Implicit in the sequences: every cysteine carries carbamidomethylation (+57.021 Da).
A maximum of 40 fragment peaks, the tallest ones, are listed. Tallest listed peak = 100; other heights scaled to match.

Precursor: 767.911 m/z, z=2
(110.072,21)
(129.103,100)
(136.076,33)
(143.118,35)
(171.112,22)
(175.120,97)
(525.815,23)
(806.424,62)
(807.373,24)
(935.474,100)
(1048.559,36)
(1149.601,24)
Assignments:
175.120	y1 +R
806.424	y7
935.474	y8 +E
1048.559	y9 +L
1149.601	y10 +T
171.112	b2 +GI
143.118	a2
ID: GITNTLEESSSLKR
Reliability: probable, 90%
Modified residues: none
Theoretical neutral mass: 1533.7999 Da
Intensity explained: 65%
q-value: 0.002
Protein match: DNA excision repair protein ERCC-5 (ERCC5, P28715)
Measured neutral mass: 1533.807 Da

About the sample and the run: The sample was obtained from Homo sapiens. Proteins were subjected to digestion with trypsin. Tandem mass spectra were obtained on Q Exactive by means of HCD fragmentation.